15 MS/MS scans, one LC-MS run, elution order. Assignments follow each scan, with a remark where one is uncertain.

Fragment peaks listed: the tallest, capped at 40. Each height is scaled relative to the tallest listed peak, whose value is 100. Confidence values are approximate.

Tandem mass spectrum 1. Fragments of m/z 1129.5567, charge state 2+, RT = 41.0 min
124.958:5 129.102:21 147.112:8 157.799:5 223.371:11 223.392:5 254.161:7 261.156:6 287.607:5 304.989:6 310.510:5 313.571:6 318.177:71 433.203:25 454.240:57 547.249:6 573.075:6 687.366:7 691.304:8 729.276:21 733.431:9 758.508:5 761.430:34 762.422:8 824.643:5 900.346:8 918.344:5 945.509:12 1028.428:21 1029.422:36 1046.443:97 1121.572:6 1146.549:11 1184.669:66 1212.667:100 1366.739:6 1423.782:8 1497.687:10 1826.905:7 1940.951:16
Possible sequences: {"RPAEPPLPSPAVPGGGSGSNN[Deamidated]GNK": "99%"}
Explained intensity: 82%
Precursor neutral mass: 2257.099 Da
Residues the ladder does not order: R1-P2, A3-E4, P5-L7, P8-S9, P10-V12, P13-G14, G16-S17, G18-S19
Fragment matches: y1-18 at 129.102, y1 at 147.112, b2 at 254.161, y2 at 261.156, y3 at 318.177, y4 at 433.203, b4 at 454.240, y5 at 547.249, y7 at 691.304, a7 at 733.431, b7 at 761.430, b9 at 945.509, y12-18 at 1028.428, y12-17 at 1029.422, y12 at 1046.443, a12 at 1184.669, b12 at 1212.667, b14 at 1366.739, b15 at 1423.782, y17 at 1497.687, b21 at 1940.951

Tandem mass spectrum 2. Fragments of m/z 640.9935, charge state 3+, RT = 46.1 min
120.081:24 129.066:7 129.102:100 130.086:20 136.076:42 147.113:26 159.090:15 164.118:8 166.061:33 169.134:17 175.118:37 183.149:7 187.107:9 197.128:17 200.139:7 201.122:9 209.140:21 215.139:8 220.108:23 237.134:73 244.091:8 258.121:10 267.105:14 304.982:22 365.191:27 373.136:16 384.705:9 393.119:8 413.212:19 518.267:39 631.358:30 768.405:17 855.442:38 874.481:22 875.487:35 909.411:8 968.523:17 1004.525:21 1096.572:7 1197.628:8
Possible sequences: {"VHQDEITQLSHLGQGTR via the M+2 peak": "99%"}
Explained intensity: 39%
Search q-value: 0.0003
Protein: Non-receptor tyrosine-protein kinase TYK2 (Tyk2, Q9R117)
Precursor neutral mass: 1919.959 Da (M+2 peak)
Residues the ladder does not order: V1-H2, D4-I6, G13-T16
Fragment matches: y1 at 175.118, a2 at 209.140, b2 at 237.134, b3 at 365.191, internal-QDE at 373.136, y7^2 at 384.705, y5 at 518.267, y6 at 631.358, y7 at 768.405, y8 at 855.442, y9 at 968.523, y10 at 1096.572, y11 at 1197.628

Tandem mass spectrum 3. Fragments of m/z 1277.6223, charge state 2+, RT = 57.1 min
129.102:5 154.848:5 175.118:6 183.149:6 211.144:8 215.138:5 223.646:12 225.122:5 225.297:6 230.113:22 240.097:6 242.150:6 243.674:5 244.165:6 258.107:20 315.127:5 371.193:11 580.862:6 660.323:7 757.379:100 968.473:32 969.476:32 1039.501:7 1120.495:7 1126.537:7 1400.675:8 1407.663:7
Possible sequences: {"QEIQEGQINIAMASAPNPPSSGAGGK via the M+2 peak": "90%"}
Explained intensity: 74%
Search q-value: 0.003
Protein: BRCA1-associated protein (Brap, Q99MP8)
Precursor neutral mass: 2553.230 Da (M+2 peak)
Residues the ladder does not order: Q1-E2, Q4-A13, P16-N17, P19-K26
Fragment matches: y1-18 at 129.102, a2 at 230.113, b2-18 at 240.097, internal-IQ at 242.150, b2 at 258.107, internal-QEG at 315.127, b3 at 371.193, y8 at 660.323, y9 at 757.379, y11 at 968.473, y11 iso1 at 969.476, y12 at 1039.501, y13 at 1126.537

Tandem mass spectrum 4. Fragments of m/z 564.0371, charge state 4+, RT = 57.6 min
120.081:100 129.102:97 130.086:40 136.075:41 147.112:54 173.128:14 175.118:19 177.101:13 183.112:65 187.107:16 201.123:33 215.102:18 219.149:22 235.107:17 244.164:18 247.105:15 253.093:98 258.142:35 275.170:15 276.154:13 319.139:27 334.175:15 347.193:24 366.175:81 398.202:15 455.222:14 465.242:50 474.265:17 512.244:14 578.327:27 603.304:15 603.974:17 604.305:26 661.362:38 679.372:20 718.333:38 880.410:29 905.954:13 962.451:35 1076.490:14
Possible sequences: {"DHIVLTVGPDKNPFDEAQQK via the M+2 peak": "98%"}
Explained intensity: 74%
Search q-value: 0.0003
Protein: Ribosomal oxygenase 2 (Riox2, Q8CD15)
Precursor neutral mass: 2252.119 Da (M+2 peak)
Residues the ladder does not order: D1-H2, V7-K11, P13-F14, A17-Q18
Fragment matches: Imm-F at 120.081, y1-18 at 129.102, y1-17 at 130.086, y1 at 147.112, internal-TV-28 at 173.128, internal-TV-18 at 183.112, internal-TV at 201.123, b2 at 253.093, y2-17 at 258.142, y2 at 275.170, b3 at 366.175, internal-GPDK at 398.202, internal-PDKN at 455.222, b4 at 465.242, y4 at 474.265, b5 at 578.327, y5 at 603.304, y5 iso1 at 604.305, b6-18 at 661.362, b6 at 679.372, y6 at 718.333, y8 at 962.451, y9 at 1076.490

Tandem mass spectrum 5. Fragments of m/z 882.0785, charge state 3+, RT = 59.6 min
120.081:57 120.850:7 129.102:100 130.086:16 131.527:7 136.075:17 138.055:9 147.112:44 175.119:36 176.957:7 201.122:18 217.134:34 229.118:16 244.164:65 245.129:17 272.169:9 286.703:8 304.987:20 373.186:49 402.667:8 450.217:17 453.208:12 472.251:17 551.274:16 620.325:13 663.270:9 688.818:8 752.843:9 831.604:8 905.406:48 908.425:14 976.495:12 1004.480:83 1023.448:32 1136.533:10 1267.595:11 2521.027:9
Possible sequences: {"VELHSHSDVPFQMLDSNSGLSSEK via the M+1 peak": "90%"}
Explained intensity: 72%
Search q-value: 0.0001
Protein: Inositol hexakisphosphate kinase 1 (Ip6k1, Q6PD10)
Precursor neutral mass: 2643.214 Da (M+1 peak)
Residues the ladder does not order: V1-E2, L3-D8, F11-Q12, S16-S18, G19-L20, S21-E23
Fragment matches: Imm-F at 120.081, y1-18 at 129.102, y1-17 at 130.086, y1 at 147.112, a2 at 201.122, internal-PF-28 at 217.134, b2 at 229.118, internal-PF at 245.129, internal-PFQ at 373.186, y4 at 450.217, b8^2 at 453.208, internal-VPFQ at 472.251, b10^2 at 551.274, y6 at 620.325, b8 at 905.406, y9 at 908.425, b9 at 1004.480, y10 at 1023.448, y11 at 1136.533, y12 at 1267.595

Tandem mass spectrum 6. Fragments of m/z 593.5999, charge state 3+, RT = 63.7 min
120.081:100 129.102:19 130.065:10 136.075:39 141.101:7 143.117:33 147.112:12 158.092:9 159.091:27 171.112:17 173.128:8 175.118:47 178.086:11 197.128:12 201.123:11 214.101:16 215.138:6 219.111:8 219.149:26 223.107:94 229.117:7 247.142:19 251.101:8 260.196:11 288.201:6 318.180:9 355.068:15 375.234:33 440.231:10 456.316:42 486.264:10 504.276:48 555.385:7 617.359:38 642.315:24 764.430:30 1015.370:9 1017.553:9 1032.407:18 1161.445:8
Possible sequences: {"SYQDPSNAQFLESIR plus an aluminium ion in place of three protons (+23.958 Da), site not determined": "90%"}
Protein: NSFL1 cofactor p47 (Nsfl1c, Q9CZ44)
Precursor neutral mass: 1777.778 Da
Fragment matches: Imm-F at 120.081, Imm-Y at 136.075, y1-17 at 158.092, internal-SI-28 at 173.128, y1 at 175.118, internal-SI at 201.123, a2 at 223.107, b2 at 251.101, y2 at 288.201, y3 at 375.234, y4-18 at 486.264, y4 at 504.276, y5 at 617.359, y6 at 764.430, b9 at 1015.370

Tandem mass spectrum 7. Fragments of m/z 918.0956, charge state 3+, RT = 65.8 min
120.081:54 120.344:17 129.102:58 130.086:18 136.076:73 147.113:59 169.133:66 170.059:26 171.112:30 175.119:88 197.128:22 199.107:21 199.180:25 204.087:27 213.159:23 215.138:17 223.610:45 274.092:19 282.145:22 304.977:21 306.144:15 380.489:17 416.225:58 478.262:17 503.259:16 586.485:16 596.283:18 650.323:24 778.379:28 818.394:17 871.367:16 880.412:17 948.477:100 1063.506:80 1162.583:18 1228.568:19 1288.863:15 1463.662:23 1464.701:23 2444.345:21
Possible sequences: {"VPTTASYVFDAHDGEVN[Deamidated]AVQFSPGSR": "90%"}
Explained intensity: 54%
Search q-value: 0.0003
Protein: Autophagy-related protein 16-1 (Atg16l1, Q8C0J2)
Precursor neutral mass: 2751.265 Da
Residues the ladder does not order: V1-P2, T3-H12, D13-E15, A18-V19, P23-S25
Fragment matches: Imm-F at 120.081, Imm-Y at 136.076, a2 at 169.133, internal-AV at 171.112, y1 at 175.119, b2 at 197.128, internal-PT at 199.107, y4 at 416.225, y5 at 503.259, y6 at 650.323, y7 at 778.379, y9 at 948.477, y10 at 1063.506, y11 at 1162.583, y14 at 1463.662

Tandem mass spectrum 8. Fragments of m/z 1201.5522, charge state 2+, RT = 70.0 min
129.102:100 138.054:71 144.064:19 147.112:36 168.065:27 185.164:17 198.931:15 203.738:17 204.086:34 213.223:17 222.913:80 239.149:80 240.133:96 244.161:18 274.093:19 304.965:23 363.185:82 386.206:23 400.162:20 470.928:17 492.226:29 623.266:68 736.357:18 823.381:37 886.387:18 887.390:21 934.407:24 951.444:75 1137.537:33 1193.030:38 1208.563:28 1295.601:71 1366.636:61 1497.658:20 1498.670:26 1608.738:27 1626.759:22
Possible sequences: {"QKEENFQMASASVQSLMESEK via the M+1 peak": "99%"}
Explained intensity: 68%
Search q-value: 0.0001
Protein: Testis expressed gene 16 (Tex16, F6Z198)
Precursor neutral mass: 2401.090 Da (M+1 peak)
Residues the ladder does not order: Q1-E3, E4-Q7, S12-V13, S19-E20
Fragment matches: y1-18 at 129.102, y1 at 147.112, b2-18 at 239.149, b2-17 at 240.133, y3 at 363.185, b3 at 386.206, y4 at 492.226, y5 at 623.266, y6 at 736.357, y7 at 823.381, b7-18 at 886.387, b7-17 at 887.390, y8-17 at 934.407, y8 at 951.444, y10 at 1137.537, y11 at 1208.563, y12 at 1295.601, y13 at 1366.636, y14 at 1497.658, y14 iso1 at 1498.670, y15-17 at 1608.738

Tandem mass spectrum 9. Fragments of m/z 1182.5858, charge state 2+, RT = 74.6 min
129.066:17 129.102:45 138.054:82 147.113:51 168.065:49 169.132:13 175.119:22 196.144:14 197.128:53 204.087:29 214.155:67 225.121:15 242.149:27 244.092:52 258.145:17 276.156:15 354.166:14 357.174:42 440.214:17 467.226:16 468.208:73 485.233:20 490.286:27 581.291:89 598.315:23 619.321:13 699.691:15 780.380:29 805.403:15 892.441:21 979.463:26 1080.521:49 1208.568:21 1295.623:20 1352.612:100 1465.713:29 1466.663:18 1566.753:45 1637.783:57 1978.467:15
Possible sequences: {"QIENLQATLGSQTSSWETLEK via the M+1 peak": "99%"}
Explained intensity: 75%
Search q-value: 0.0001
Protein: TATA element modulatory factor (Tmf1, B9EKI3)
Precursor neutral mass: 2363.157 Da (M+1 peak)
Residues the ladder does not order: Q1-I2, E3-N4, T18-L19
Fragment matches: y1-18 at 129.102, y1 at 147.113, a2 at 214.155, b2-17 at 225.121, b2 at 242.149, internal-EN at 244.092, y2-18 at 258.145, y2 at 276.156, b3-17 at 354.166, internal-IEN at 357.174, b4-18 at 467.226, b4-17 at 468.208, b4 at 485.233, y4 at 490.286, b5-17 at 581.291, b5 at 598.315, y5 at 619.321, b7-17 at 780.380, y6 at 805.403, y7 at 892.441, y8 at 979.463, y9 at 1080.521, y10 at 1208.568, y11 at 1295.623, y12 at 1352.612, y13 at 1465.713, y14 at 1566.753, y15 at 1637.783

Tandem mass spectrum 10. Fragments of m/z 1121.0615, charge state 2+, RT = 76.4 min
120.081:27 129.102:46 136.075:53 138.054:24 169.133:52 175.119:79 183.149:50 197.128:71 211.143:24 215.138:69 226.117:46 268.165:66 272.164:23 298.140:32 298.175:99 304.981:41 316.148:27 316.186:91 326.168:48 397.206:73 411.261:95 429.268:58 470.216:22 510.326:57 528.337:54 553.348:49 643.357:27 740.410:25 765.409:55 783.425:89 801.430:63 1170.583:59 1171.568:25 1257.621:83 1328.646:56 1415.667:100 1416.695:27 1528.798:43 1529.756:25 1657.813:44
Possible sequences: {"DSIPVAELSASGPFESHDLLR via the M+1 peak": "90%"}
Explained intensity: 39%
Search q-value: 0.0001
Protein: Proteasome maturation protein (Pomp, Q9CQT5)
Precursor neutral mass: 2240.108 Da (M+1 peak)
Residues the ladder does not order: D1-I3, P4-A6, G12-E15, S16-L20
Fragment matches: Imm-F at 120.081, y1 at 175.119, internal-PVA at 268.165, b3-18 at 298.140, internal-SIP at 298.175, b3 at 316.148, internal-PVAE at 397.206, y6 at 740.410, y10 at 1170.583, y11 at 1257.621, y12 at 1328.646, y13 at 1415.667, y14 at 1528.798, y15 at 1657.813

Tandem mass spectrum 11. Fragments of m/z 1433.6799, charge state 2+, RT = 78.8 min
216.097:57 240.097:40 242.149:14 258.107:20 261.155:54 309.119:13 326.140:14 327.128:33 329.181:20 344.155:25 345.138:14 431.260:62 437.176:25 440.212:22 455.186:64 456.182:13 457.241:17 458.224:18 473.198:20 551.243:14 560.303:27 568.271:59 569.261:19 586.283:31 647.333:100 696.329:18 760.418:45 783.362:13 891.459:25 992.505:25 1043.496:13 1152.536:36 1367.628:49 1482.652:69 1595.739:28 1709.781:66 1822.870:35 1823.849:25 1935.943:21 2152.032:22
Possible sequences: {"EQSQLQSELLNIDSQC[Carbamidomethyl]TMLSEGINK via the M+1 peak": "99%"}
Explained intensity: 90%
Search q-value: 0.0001
Protein: Structural maintenance of chromosomes protein 1B (Smc1b, Q920F6)
Precursor neutral mass: 2865.345 Da (M+1 peak)
Residues the ladder does not order: E1-Q2, S7-E8, S14-Q15, G22-I23, N24-K25
Fragment matches: internal-QS at 216.097, b2-18 at 240.097, internal-QL at 242.149, b2 at 258.107, y2 at 261.155, b3-18 at 327.128, internal-SQL at 329.181, internal-QSQ at 344.155, b3 at 345.138, y4 at 431.260, b4-18 at 455.186, internal-QSQL at 457.241, internal-LQSE at 458.224, b4 at 473.198, y5 at 560.303, b5-18 at 568.271, b5-17 at 569.261, b5 at 586.283, y6 at 647.333, b6-18 at 696.329, y7 at 760.418, b7-18 at 783.362, y8 at 891.459, y9 at 992.505, b9 at 1043.496, y10 at 1152.536, y12 at 1367.628, y13 at 1482.652, y14 at 1595.739, y15 at 1709.781, y16 at 1822.870, y17 at 1935.943, y19 at 2152.032

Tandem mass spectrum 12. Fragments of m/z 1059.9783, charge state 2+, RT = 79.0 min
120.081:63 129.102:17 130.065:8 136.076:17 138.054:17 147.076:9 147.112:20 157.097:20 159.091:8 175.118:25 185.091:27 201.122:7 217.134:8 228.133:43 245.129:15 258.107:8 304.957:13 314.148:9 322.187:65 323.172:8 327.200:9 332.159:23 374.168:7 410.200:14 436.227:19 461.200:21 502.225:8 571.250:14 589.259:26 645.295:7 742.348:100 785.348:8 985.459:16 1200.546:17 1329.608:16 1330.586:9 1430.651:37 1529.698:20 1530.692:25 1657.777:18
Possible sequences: {"SPFEGAVTESQSLFSDNFR via the M+1 peak": "85%"}
Explained intensity: 69%
Protein: CCR4-NOT transcription complex subunit 4 (Cnot4, Q8BT14)
Precursor neutral mass: 2117.942 Da (M+1 peak)
Residues the ladder does not order: S1-P2, G5-A6, S10-Q11, S12-L13, F14-D16
Fragment matches: Imm-F at 120.081, a2 at 157.097, y1 at 175.118, b2 at 185.091, internal-VT at 201.122, internal-PF-28 at 217.134, internal-GAV at 228.133, internal-PF at 245.129, internal-EGA at 258.107, b3-18 at 314.148, y2 at 322.187, b3 at 332.159, internal-PFE at 374.168, y3 at 436.227, b4 at 461.200, internal-PFEGA at 502.225, b6-18 at 571.250, b6 at 589.259, y6 at 785.348, y8 at 985.459, y10 at 1200.546, y11 at 1329.608, y12 at 1430.651, y13 at 1529.698, y13 iso1 at 1530.692, y15 at 1657.777

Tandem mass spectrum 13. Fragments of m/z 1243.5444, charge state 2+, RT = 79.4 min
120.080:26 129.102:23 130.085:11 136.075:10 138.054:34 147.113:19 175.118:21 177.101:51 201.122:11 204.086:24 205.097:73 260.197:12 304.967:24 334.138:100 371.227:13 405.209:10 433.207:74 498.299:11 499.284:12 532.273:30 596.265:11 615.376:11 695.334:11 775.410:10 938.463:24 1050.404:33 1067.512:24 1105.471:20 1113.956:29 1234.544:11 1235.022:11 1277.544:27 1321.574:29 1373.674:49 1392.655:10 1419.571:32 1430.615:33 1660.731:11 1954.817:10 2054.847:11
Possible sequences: {"GFEVVYMTEPIDEYC[Carbamidomethyl]VQQLK plus a calcium ion in place of two protons (+37.947 Da), site not determined": "90%"}
Protein: Heat shock protein HSP 90-beta (Hsp90ab1, P11499)
Precursor neutral mass: 2485.074 Da
Fragment matches: Imm-F at 120.080, y1-18 at 129.102, y1-17 at 130.085, Imm-Y at 136.075, y1 at 147.113, a2 at 177.101, b2 at 205.097, y2 at 260.197, b3 at 334.138, y3-17 at 371.227, a4 at 405.209, b4 at 433.207, y4-18 at 498.299, y4-17 at 499.284, b5 at 532.273, y5 at 615.376, b6 at 695.334, y6 at 775.410, y7 at 938.463, y8 at 1067.512, parent-18^2 at 1234.544, parent-17^2 at 1235.022, y11 at 1392.655, b12 at 1419.571, y13 at 1660.731, y15 at 1954.817

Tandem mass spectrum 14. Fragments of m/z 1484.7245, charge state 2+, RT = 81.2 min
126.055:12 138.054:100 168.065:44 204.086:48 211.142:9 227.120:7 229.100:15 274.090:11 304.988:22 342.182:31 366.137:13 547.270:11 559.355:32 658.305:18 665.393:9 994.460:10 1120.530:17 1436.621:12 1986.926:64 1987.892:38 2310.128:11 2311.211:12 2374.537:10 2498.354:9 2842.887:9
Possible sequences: {"MGQPMLPILPPQLDSNDSETEDATVLR via the M+1 peak": "60%"}
Precursor neutral mass: 2967.434 Da (M+1 peak)
Fragment matches: internal-PML at 342.182, y5 at 559.355, b6 at 658.305, y18 at 1986.926, y21 at 2310.128

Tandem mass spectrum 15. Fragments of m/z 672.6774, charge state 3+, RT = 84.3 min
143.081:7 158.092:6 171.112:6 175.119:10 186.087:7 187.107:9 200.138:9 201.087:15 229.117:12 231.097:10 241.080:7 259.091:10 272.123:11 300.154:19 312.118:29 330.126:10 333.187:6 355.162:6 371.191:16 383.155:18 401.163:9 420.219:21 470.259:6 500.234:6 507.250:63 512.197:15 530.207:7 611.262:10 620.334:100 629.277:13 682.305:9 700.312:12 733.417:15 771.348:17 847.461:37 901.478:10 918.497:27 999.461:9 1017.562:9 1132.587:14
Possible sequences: {"EEAAEVAALDVANIISSTGR": "99%"}
Explained intensity: 94%
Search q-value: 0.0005
Protein: HIRA-interacting protein 3 (Hirip3, Q8BLH7)
Precursor neutral mass: 2015.010 Da
Residues the ladder does not order: T18-G19
Fragment matches: internal-AA at 143.081, y1-17 at 158.092, internal-VA at 171.112, y1 at 175.119, internal-AN at 186.087, internal-EA at 201.087, internal-EV at 229.117, a2 at 231.097, b2-18 at 241.080, b2 at 259.091, internal-EAA at 272.123, internal-AEV at 300.154, b3-18 at 312.118, b3 at 330.126, y3 at 333.187, internal-AAEV at 371.191, b4-18 at 383.155, b4 at 401.163, y4 at 420.219, y5 at 507.250, b5-18 at 512.197, b5 at 530.207, b6-18 at 611.262, y6 at 620.334, b6 at 629.277, b7-18 at 682.305, b7 at 700.312, y7 at 733.417, b8 at 771.348, y8 at 847.461, y9-17 at 901.478, y9 at 918.497, b10 at 999.461, y10 at 1017.562, y11 at 1132.587

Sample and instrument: This sample is of Mus musculus origin. The sample: material: male germ cells; fraction: fraction 2. The proteins were cleaved with trypsin. Fragment spectra were generated by HCD and measured on Q Exactive HF.